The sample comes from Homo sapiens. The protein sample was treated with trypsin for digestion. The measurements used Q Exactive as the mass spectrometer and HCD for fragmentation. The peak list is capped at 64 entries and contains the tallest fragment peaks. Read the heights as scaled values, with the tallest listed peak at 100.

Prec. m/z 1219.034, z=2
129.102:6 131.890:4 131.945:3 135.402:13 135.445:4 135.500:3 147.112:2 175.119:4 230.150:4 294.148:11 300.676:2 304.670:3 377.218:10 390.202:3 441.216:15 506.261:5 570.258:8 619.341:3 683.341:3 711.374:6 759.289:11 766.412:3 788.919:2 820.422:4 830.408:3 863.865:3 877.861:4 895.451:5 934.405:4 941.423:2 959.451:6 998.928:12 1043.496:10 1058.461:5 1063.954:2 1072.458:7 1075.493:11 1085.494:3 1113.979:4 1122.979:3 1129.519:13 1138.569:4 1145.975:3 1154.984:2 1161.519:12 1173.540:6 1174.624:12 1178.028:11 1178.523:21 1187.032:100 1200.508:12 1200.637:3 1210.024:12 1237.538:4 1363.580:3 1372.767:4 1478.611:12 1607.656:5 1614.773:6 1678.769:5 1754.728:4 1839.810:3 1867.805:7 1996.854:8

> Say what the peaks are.
  129.102 y(1)-H2O
  147.112 y(1)
  230.150 y(2)-CH4SO
  294.148 y(2)
  377.218 y(3)-CH4SO
  390.202 int(EFL)
  441.216 y(3)
  506.261 y(4)-CH4SO
  570.258 y(4)
  619.341 y(5)-CH4SO
  683.341 y(5)
  759.289 b(7)
  766.412 y(6)-CH4SO
  830.408 y(6)
  877.861 b(15)^2
  895.451 y(7)-CH4SO
  934.405 b(16)^2
  959.451 y(7)
  998.928 b(17)^2
  1043.496 y(17)-CH4SO^2
  1063.954 b(18)-NH3^2
  1072.458 b(18)^2
  1075.493 y(17)^2
  1085.494 b(10)
  1129.519 y(19)-CH4SO^2
  1145.975 b(19)^2
  1161.519 y(19)^2
  1173.540 y(9)-CH4SO
  1187.032 precursor-CH4SO^2
  1200.508 b(11)
  1210.024 precursor-H2O^2
  1237.538 y(9)
  1363.580 b(12)
  1478.611 b(13)
  1607.656 b(14)
  1614.773 y(13)-CH4SO
  1678.769 y(13)
  1754.728 b(15)
  1839.810 a(16)
  1867.805 b(16)
  1996.854 b(17)

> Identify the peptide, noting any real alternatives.
DGDKNNDGRIDYDEFLEFM[Oxidation]K (prob. 99%)

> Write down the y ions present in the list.
y1, y2, y3, y4, y5, y6, y7, y9, y13, y17 and y19.

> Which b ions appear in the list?
b7, b10, b11, b12, b13, b14, b15, b16, b17, b18 and b19.